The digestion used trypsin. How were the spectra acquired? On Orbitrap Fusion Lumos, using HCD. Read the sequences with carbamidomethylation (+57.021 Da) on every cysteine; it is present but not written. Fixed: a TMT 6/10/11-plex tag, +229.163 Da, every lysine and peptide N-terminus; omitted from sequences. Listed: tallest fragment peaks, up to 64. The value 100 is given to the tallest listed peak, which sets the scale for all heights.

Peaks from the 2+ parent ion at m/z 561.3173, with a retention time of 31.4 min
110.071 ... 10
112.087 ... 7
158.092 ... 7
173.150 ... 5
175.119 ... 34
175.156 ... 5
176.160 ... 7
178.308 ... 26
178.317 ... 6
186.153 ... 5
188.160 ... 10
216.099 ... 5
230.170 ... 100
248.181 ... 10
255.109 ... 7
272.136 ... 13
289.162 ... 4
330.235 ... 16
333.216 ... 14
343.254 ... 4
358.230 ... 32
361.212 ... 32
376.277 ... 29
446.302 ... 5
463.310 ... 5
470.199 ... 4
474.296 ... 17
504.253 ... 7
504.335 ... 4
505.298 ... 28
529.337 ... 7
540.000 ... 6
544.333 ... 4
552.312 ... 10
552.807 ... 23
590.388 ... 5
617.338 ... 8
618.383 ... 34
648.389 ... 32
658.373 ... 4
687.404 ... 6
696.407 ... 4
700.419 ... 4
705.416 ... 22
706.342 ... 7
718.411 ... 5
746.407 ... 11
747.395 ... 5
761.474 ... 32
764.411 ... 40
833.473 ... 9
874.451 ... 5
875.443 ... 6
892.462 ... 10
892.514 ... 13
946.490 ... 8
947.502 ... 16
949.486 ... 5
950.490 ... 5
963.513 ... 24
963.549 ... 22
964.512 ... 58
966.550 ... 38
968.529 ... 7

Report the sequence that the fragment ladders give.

The precursor at m/z 561.3173, charge 2+, has a neutral mass of 1120.620 Da.

y ions: C-terminus first, starting mass water plus a proton (19.018):
y1 175.119: +156.101 = R
y2 289.162: +114.043 = N
y4 504.253: +215.091 = tentatively N + T, or Q + S, order unknown
y5 617.338: +113.085 = L/I
y6 764.411: +147.073 = F
Remaining mass between the last y ion and MH+: 357.22 = Q with the terminal +229.16

From a start of one proton (1.007), the b ions read from the N-terminal end:
b1 358.230: +357.223 = Q with the terminal +229.16
b2 505.298: +147.068 = F
b3 618.383: +113.085 = L/I
b4 705.416: +87.033 = S
b5 833.473: +128.057 = Q
MH+ - H2O - last b ion: 270.14 = tentatively N + R, order unknown

The matched peptide reads QFLSQNR and has a calculated mass of 1120.619 Da. The ladders do not distinguish L from I.

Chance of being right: 99%
Fragment matches:
  112.087 imm. R-NH3
  158.092 y(1)-NH3
  175.119 y(1)
  230.170 whole tag
  272.136 y(2)-NH3
  289.162 y(2)
  330.235 a(1)
  358.230 b(1)
  504.253 y(4)
  505.298 b(2)
  552.312 prec-H2O(2+)
  552.807 prec-NH3(2+)
  590.388 a(3)
  617.338 y(5)
  618.383 b(3)
  687.404 b(4)-H2O
  705.416 b(4)
  764.411 y(6)
  833.473 b(5)